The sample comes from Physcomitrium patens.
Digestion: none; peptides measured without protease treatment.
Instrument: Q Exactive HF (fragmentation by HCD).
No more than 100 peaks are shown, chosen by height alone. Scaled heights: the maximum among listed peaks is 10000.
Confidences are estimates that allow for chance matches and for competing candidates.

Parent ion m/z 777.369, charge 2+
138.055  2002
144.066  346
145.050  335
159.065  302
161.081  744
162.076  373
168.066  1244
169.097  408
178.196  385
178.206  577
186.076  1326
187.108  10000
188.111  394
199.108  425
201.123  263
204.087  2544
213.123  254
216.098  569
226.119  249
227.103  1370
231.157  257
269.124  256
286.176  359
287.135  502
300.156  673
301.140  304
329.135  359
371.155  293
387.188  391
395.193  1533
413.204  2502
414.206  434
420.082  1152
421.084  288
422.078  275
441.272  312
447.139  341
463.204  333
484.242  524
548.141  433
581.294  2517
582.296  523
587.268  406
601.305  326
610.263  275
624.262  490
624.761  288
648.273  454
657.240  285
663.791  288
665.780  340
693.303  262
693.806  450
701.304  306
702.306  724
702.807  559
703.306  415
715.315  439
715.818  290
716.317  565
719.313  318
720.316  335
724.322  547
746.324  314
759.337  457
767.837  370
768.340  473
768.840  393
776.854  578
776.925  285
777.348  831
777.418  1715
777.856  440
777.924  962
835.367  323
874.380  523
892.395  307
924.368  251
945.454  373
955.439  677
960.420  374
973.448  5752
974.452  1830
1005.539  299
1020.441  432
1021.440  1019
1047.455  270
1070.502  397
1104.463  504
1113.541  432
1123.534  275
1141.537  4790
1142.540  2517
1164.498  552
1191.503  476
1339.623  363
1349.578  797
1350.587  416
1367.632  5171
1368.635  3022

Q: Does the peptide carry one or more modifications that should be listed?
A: No, none to report.

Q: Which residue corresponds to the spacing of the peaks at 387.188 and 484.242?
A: A residue mass of 97.053, that of proline (P), matches the observed gap of 97.054.

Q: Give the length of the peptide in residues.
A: Number of residues: 15.

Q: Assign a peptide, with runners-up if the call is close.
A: KEEPSSSEVPAPEPA
P(correct): 0.99

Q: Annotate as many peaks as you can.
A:
ion	m/z
y2	187.11
b9	973.45
b13	1367.63
b11	1141.54
b13 iso1	1368.64
y6	581.29
b11 iso1	1142.54
y4	413.20
b9 iso1	974.45
y4-H2O	395.19
int. EP	227.10
b9-H2O	955.44
b4	484.24
y6 iso1	582.30
b8	874.38
y4 iso1	414.21
a11	1113.54
int. EP-CO	199.11
y2-H2O	169.10
int. PSSSEV	587.27
b10	1070.50
y2 iso1	188.11
b3	387.19
a9	945.45
b11-H2O	1123.53